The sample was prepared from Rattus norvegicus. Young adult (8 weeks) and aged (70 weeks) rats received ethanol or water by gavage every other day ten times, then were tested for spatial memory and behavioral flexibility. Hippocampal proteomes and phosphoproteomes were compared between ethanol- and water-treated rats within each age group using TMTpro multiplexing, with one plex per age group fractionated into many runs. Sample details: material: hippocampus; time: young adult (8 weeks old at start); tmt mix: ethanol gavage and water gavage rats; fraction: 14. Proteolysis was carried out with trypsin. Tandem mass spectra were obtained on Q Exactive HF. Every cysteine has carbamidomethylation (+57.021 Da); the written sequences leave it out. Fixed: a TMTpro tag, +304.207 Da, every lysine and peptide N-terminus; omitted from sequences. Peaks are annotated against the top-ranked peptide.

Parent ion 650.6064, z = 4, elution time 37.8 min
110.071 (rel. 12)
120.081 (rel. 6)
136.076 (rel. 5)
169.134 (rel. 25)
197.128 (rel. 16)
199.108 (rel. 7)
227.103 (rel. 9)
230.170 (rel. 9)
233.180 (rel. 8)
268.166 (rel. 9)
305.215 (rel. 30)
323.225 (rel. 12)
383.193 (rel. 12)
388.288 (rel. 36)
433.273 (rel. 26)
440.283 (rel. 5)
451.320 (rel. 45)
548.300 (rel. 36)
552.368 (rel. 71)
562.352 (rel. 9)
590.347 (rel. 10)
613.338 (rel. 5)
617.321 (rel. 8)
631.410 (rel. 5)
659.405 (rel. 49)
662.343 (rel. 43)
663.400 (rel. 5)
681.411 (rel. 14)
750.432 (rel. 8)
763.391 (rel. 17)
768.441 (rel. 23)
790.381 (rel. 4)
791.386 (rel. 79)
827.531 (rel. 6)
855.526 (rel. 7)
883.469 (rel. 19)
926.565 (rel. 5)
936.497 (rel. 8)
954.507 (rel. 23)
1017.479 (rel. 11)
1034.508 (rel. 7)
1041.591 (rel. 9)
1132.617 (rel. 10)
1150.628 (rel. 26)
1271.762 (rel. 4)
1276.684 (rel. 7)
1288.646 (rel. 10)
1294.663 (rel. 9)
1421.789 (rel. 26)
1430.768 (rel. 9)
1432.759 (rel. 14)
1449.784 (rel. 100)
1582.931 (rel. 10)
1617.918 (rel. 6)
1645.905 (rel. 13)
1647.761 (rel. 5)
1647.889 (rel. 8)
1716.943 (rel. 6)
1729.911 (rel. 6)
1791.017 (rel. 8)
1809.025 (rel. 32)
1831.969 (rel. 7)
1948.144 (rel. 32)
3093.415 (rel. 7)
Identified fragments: 451.320 -> y1, 552.368 -> y2, 681.411 -> y3, 768.441 -> y4, 883.469 -> y5, 954.507 -> y6, 1150.628 -> y8, 1582.931 -> y9, 1809.025 -> y11, 433.273 -> b1, 548.300 -> b2, 662.343 -> b3, 791.386 -> b4, 1017.479 -> b6, 1449.784 -> b7, 1645.905 -> b9, 1716.943 -> b10, 1831.969 -> b11, 663.400 -> y3-18, 750.432 -> y4-18, 936.497 -> y6-18, 1132.617 -> y8-18, 1791.017 -> y11-18, 1432.759 -> b7-17, 763.391 -> a4, 1421.789 -> a7, 1617.918 -> a9, 169.134 -> internal PV-28, 197.128 -> internal PV, 199.108 -> internal EP-28, 227.103 -> internal EP, 268.166 -> internal PVA, 383.193 -> internal PVAD, 562.352 -> internal EK, 659.405 -> internal PEK, 855.526 -> internal PEKPV, 926.565 -> internal PEKPVA, 305.215 -> cleaved tag
Sequence: QDNEPEKPVADSETK
Conf.: very strong, 99%
Modified residues: only the fixed ones
Molecular formula: C93[13C]21H186N22[15N]6O39
Calculated mass: 2598.3959 Da
Backbone bonds with an ion: 12 of 14
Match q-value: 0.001
Source protein: Excitatory amino acid transporter 1 (Slc1a3, P24942)
Protein positions: 528-542
Neutral mass: 2598.396 Da
Order not fixed by the main ion series: P5-E6, P8-V9